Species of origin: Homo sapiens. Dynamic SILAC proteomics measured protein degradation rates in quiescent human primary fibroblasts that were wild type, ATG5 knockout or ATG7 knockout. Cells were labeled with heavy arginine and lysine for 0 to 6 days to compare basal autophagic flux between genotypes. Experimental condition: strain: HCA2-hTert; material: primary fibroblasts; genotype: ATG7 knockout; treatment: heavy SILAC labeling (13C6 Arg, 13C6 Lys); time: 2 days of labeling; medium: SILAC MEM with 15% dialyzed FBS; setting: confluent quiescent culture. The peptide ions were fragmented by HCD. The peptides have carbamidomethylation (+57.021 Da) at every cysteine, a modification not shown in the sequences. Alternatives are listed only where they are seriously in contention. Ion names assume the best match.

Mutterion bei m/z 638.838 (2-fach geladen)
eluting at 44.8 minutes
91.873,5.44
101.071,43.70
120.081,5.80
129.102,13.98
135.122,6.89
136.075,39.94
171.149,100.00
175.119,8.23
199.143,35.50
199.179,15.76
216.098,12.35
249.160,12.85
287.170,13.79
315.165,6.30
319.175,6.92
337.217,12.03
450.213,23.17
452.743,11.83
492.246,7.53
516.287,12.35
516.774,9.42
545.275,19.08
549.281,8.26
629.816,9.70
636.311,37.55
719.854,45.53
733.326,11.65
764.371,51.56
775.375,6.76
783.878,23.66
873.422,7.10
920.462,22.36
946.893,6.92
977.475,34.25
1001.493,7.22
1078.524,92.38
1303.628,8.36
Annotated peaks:
101.071: Q immonium
171.149: a2
175.119: y1
199.143: b2
216.098: internal QS
315.165: internal VQS
319.175: y3
450.213: y4
549.281: y5
636.311: y6
764.371: y7
920.462: y9
977.475: y10
1078.524: y11
Putative peptide: VVTGGVQSVMGSR, probability 99%
Molecular formula: C52H93N17O18S
Calculated mass: 1275.6605 Da
Explained intensity: 61%
Bonds covered: 9 of 12